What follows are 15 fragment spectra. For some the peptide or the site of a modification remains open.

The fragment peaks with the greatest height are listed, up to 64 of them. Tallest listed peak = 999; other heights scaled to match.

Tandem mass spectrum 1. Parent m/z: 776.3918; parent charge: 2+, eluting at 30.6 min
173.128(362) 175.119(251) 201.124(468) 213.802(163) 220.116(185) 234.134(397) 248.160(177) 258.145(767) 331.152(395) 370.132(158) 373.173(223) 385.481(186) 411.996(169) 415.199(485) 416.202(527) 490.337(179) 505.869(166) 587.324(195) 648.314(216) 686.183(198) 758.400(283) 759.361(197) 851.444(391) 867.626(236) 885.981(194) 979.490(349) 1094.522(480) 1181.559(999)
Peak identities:
y1 175.119
y5 587.324
y7 851.444
y9 979.490
y10 1094.522
y11 1181.559
b2 201.124
b3 258.145
a2 173.128
internal GLSD 373.173
Top candidate: SLGLSDGATYANINR
Estimated confidence: near certain, 99%
Mods: none | Molecular formula: C65H106N20O24 | Intensity explained: 50% | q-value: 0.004

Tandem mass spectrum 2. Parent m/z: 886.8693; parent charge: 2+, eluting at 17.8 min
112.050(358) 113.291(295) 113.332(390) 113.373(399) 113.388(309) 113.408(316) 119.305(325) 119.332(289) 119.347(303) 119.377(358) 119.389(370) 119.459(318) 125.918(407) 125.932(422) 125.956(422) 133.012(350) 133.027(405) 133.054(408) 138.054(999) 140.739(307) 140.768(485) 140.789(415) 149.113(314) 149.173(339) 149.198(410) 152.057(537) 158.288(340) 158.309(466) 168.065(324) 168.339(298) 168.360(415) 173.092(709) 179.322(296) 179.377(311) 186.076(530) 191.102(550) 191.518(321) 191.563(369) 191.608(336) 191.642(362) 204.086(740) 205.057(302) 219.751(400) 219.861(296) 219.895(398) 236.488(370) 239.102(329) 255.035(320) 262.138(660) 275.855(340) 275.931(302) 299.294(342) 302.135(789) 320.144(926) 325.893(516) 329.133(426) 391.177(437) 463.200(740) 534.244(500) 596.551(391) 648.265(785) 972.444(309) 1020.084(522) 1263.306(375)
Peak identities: no assignments
Top candidate: none found

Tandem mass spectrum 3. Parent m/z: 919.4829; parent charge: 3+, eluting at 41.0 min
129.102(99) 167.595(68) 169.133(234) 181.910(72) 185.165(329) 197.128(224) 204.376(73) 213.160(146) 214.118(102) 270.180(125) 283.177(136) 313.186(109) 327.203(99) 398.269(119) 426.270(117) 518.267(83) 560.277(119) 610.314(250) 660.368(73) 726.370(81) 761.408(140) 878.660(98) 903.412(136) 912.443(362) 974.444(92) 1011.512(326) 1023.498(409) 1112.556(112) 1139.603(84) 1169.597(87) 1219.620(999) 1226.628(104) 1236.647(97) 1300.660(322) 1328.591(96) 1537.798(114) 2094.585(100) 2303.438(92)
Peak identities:
y7 761.408
y9 1023.498
y11 1219.620
y11^2+ 610.314
b2 213.160
b3 270.180
b4 327.203
b5 426.270
b13 1139.603
y1-H2O 129.102
y12-H2O 1300.660
a2 185.165
internal VP-CO 169.133
internal VP 197.128
internal VGG 214.118
internal PGK 283.177
internal VGGV 313.186
Top candidate: IVGGVTPGKGGTDIEGVPVFDTVEDAVK
Estimated confidence: very likely, 90%
Mods: none | Molecular formula: C122H198N30O42 | Intensity explained: 61% | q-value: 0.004

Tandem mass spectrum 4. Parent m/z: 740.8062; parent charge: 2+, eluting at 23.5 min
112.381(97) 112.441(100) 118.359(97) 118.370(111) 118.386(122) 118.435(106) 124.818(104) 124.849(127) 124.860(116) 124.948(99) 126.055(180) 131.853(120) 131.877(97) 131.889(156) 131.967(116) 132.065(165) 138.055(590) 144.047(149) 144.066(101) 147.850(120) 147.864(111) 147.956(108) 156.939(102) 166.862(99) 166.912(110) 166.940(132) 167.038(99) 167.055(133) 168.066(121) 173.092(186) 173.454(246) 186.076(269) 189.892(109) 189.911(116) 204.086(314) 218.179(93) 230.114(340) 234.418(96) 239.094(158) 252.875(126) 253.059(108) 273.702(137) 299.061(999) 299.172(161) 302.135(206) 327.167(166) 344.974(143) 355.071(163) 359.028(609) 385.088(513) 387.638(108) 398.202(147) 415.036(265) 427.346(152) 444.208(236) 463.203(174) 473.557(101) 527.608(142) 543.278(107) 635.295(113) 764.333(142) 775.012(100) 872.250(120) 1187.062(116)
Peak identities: no assignments
Top candidate: unknown

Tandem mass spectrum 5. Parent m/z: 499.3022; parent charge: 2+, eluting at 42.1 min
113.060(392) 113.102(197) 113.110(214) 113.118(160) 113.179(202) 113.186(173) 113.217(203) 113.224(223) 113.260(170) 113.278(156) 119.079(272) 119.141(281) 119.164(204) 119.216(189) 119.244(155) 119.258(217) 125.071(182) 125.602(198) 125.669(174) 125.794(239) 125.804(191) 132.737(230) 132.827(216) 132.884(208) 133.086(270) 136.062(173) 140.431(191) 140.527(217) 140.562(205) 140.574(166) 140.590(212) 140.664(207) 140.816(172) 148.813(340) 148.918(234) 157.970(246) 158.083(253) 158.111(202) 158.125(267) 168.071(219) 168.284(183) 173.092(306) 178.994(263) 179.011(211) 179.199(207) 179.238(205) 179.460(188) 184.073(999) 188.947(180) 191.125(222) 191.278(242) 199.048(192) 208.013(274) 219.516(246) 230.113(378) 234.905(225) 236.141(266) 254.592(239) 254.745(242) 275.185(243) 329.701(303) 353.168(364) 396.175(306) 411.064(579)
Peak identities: no assignments
Top candidate: unidentified

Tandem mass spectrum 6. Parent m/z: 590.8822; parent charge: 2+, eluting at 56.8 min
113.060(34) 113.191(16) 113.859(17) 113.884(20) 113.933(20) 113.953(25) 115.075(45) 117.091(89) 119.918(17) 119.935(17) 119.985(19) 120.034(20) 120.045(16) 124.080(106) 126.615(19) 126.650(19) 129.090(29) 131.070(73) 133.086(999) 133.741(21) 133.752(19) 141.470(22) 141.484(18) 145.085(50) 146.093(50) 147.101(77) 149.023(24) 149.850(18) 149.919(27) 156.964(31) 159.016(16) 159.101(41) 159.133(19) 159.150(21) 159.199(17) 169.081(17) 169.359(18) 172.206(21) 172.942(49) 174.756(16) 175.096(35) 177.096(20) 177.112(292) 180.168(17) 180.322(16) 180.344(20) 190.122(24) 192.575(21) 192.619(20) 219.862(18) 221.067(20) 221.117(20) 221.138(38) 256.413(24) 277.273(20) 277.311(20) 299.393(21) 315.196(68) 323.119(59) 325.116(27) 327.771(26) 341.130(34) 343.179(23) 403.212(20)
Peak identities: no assignments
Top candidate: unassigned

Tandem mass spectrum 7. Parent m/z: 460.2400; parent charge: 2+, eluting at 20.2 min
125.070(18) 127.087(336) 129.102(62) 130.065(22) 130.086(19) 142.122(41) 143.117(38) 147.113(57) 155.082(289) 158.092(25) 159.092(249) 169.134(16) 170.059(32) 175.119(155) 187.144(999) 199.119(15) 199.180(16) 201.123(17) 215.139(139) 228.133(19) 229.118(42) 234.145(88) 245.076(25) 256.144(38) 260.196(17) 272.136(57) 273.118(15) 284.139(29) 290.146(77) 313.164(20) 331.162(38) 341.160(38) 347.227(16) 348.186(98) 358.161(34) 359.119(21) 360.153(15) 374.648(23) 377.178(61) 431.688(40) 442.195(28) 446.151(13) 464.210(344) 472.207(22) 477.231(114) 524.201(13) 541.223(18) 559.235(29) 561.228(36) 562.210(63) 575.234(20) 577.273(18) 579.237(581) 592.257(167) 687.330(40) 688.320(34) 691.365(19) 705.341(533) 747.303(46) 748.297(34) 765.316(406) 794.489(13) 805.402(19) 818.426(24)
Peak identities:
y1 147.113
y2 234.145
y3 348.186
y4 477.231
y5 592.257
y6 705.341
y7 818.426
b2 215.139
y1-H2O 129.102
y1-NH3 130.086
y3-NH3 331.162
y5-NH3 575.234
y6-H2O 687.330
y6-NH3 688.320
a2 187.144
internal LDE 358.161
internal DEN 359.119
internal DENS 446.151
internal LDEN 472.207
Top candidate: TILDENSK
Estimated confidence: near certain, 99%
Mods: none | Molecular formula: C38H66N10O16 | Intensity explained: 42% | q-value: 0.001

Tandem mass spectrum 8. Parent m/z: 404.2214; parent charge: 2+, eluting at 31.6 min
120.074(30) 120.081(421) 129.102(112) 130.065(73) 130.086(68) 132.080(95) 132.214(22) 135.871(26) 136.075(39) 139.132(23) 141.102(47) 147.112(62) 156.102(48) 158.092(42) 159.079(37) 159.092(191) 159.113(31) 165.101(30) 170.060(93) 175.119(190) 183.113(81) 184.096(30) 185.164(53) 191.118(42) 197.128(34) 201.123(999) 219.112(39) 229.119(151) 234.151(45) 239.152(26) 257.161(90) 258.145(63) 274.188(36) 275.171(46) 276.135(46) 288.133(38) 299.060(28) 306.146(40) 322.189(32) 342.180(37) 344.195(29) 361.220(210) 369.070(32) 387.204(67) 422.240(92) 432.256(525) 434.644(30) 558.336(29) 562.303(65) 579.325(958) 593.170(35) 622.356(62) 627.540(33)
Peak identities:
y1 175.119
y2 274.188
y3 361.220
y4 432.256
y5 579.325
b2 229.119
y1-NH3 158.092
y2-NH3 257.161
y3-NH3 344.195
y5-NH3 562.303
a2 201.123
internal FA-CO 191.118
internal FA 219.112
internal ASV 258.145
internal FAS-H2O 288.133
internal FAS 306.146
imm F 120.081
Top candidate: DLFASVR
Estimated confidence: very likely, 85%
Mods: none | Molecular formula: C36H58N10O11 | Intensity explained: 68% | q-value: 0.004

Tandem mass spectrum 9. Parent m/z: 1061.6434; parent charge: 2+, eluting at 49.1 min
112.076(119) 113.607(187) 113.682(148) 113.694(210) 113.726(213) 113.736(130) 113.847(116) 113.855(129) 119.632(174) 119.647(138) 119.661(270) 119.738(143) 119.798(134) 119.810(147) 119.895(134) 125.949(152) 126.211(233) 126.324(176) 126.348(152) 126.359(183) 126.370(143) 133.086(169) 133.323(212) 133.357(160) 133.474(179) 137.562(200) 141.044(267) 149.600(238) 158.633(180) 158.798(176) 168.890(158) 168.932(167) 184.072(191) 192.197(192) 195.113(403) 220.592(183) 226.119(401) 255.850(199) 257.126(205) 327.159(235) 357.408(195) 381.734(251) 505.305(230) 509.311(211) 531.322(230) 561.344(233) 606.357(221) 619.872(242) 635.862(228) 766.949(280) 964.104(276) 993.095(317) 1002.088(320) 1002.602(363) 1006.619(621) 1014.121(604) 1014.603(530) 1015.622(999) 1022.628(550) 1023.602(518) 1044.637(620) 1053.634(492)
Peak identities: no assignments
Top candidate: unassigned

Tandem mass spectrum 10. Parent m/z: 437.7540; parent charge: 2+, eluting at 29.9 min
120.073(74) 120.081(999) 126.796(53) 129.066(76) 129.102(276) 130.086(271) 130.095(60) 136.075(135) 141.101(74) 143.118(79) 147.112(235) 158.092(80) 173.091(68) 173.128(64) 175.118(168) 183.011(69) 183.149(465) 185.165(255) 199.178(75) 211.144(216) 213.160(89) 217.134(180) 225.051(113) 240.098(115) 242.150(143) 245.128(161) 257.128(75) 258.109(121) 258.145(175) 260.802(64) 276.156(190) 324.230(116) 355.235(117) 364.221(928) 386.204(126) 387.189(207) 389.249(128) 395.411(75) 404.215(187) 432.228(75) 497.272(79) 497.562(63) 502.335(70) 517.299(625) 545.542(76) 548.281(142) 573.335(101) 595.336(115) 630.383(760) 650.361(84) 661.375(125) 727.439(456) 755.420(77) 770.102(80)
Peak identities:
y1 147.112
y2 276.156
y3 404.215
y4 517.299
y5 630.383
y6 727.439
y6^2+ 364.221
b2 245.128
y1-H2O 129.102
y1-NH3 130.086
y2-H2O 258.145
y3-H2O 386.204
y3-NH3 387.189
a2 217.134
internal PL-CO 183.149
internal PL 211.144
internal QE-H2O 240.098
internal IQ 242.150
internal QE 258.109
internal PLI 324.230
internal LIQ 355.235
imm F 120.081
Top candidate: FPLIQEK
Estimated confidence: near certain, 98%
Mods: none | Molecular formula: C42H67N9O11 | Intensity explained: 70% | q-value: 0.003

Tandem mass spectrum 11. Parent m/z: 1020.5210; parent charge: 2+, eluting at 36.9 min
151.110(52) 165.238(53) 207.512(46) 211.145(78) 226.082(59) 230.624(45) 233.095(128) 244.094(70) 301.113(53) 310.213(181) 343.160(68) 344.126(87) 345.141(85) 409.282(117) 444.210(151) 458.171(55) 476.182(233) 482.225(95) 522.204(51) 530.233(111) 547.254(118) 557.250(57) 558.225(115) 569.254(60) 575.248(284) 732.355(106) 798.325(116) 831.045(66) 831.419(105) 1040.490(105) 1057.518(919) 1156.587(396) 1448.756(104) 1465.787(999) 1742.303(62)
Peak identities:
y6 732.355
y7 831.419
y9 1057.518
y10 1156.587
y13 1465.787
b2 233.095
b4 476.182
b5 575.248
y9-NH3 1040.490
y13-NH3 1448.756
b3-H2O 344.126
b4-H2O 458.171
b5-NH3 558.225
a5 547.254
internal PL 211.145
internal EN-H2O 226.082
internal EN 244.094
internal VPL 310.213
internal ENV 343.160
internal TEN 345.141
internal VPLV 409.282
internal TENV 444.210
internal PEVNE 569.254
Top candidate: MTENVPLVVPEVNENDLK
Estimated confidence: very likely, 90%
Mods: none | Molecular formula: C88H146N22O31S | Intensity explained: 85% | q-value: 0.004

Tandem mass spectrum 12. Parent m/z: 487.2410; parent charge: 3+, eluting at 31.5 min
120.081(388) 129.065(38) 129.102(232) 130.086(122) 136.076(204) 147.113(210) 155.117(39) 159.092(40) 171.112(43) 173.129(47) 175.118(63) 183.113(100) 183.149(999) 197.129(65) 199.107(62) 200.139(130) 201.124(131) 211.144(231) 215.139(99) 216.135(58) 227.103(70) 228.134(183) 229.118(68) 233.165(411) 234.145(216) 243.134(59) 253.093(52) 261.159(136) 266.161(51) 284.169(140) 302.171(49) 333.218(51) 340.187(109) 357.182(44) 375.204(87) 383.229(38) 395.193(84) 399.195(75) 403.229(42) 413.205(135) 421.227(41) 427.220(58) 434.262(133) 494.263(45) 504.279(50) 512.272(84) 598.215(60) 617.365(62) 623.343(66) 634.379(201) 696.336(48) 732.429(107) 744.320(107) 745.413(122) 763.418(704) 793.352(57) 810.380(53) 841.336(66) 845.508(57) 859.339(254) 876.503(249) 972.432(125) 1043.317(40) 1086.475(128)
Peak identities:
y1 147.113
y2 284.169
y3 399.195
y6 744.320
y7 859.339
y8 972.432
y9 1086.475
b2 261.159
y1-H2O 129.102
y1-NH3 130.086
y2-H2O 266.161
y7-H2O 841.336
a2 233.165
internal FIN 375.204
imm F 120.081
Top candidate: IFINIDSEEDHK
Estimated confidence: near certain, 98%
Mods: none | Molecular formula: C64H98N16O23 | Intensity explained: 30% | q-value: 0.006

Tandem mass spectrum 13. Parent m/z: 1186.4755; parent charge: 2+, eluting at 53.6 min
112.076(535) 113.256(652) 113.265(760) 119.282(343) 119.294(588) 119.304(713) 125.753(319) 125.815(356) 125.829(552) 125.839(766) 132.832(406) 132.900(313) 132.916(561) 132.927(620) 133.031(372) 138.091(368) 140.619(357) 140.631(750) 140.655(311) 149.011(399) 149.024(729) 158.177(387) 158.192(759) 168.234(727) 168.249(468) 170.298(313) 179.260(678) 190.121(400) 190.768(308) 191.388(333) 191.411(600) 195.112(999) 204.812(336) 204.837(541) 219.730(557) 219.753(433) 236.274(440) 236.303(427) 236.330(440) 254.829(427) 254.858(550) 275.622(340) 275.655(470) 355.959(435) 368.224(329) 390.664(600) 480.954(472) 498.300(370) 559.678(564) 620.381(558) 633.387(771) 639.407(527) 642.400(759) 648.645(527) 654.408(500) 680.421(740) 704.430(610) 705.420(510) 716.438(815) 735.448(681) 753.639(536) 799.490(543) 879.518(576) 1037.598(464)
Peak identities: no assignments
Top candidate: no peptide assigned

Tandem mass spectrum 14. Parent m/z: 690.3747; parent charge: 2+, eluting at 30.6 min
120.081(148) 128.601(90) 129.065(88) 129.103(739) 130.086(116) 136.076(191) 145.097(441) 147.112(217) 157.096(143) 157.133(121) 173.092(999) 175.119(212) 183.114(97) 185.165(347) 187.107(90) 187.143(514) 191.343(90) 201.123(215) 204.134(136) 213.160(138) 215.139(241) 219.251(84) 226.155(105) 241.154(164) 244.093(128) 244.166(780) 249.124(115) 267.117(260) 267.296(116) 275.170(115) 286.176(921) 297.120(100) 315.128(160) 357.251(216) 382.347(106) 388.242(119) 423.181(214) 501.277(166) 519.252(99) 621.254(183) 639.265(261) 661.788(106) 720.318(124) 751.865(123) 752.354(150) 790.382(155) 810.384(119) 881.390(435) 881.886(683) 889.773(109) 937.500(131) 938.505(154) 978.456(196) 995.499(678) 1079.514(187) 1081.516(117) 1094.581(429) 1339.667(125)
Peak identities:
y1 147.112
y2 244.166
y3 357.251
y9 995.499
y10 1094.581
b2 173.092
b3 286.176
y1-H2O 129.103
y1-NH3 130.086
y2-H2O 226.155
a2 145.097
imm Y 136.076
Top candidate: TAIVTDSTAYIPK
Estimated confidence: very likely, 90%
Mods: none | Molecular formula: C62H102N14O21 | Intensity explained: 42% | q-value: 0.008

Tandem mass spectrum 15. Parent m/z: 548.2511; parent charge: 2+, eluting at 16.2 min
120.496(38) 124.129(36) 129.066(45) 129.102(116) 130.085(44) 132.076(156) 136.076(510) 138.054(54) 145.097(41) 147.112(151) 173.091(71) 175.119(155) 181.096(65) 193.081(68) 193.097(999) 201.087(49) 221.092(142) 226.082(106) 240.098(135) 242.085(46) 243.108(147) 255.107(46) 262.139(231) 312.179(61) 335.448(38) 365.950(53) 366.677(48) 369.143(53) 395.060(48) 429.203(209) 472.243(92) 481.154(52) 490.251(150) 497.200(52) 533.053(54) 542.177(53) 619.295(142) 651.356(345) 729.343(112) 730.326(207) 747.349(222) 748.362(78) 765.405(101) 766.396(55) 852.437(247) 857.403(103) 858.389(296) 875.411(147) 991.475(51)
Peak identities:
y1 147.112
y2 262.139
y4 490.251
y5 619.295
y6 747.349
y7 875.411
b2 221.092
y1-H2O 129.102
y1-NH3 130.085
y4-H2O 472.243
y6-H2O 729.343
y6-NH3 730.326
y7-H2O 857.403
y7-NH3 858.389
y7-H2O^2+ 429.203
a2 193.097
imm Y 136.076
Top candidate: GYQQEEVDK
Estimated confidence: very likely, 95%
Mods: none | Molecular formula: C46H70N12O19 | Intensity explained: 59% | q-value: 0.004

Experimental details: Cleaved with trypsin. Spectra from Q Exactive HF, fragmentation method HCD.